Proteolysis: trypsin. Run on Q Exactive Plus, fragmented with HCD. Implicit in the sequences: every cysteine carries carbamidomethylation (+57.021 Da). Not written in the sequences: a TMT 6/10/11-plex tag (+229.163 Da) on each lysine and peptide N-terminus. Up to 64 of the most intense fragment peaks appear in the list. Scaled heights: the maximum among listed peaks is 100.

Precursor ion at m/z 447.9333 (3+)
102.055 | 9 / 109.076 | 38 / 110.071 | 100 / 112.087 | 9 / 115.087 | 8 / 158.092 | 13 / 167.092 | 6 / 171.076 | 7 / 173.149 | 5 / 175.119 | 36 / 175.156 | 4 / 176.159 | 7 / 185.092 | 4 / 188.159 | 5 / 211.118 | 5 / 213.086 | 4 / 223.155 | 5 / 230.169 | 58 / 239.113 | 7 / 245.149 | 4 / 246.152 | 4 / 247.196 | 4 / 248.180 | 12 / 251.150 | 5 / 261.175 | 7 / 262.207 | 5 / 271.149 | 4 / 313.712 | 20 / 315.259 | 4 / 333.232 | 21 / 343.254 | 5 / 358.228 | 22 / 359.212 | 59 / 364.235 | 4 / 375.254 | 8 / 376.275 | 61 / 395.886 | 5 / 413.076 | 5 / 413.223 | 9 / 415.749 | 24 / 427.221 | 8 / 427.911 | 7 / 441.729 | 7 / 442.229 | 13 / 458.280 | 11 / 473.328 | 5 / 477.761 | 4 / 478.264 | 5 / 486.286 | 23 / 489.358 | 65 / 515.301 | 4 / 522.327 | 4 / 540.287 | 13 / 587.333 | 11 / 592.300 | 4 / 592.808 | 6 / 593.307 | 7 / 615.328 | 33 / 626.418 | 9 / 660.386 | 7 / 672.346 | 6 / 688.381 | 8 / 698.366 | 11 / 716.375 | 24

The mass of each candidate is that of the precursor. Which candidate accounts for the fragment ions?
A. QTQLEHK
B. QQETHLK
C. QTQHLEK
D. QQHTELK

QQETHLK, listed as B.

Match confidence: firm, 99%
Annotation: imm E 102.055, imm H 110.071, int. TH-CO 211.118, int. HL-CO 223.155, whole tag 230.169, int. TH 239.113, int. HL 251.150, y3++ 313.712, b1 358.228, y4++ 364.235, y1 376.275, b5++ 427.221, b2 486.286, y2 489.358, a3 587.333, b3 615.328, y3 626.418, a4 688.381, b4-H2O 698.366, b4 716.375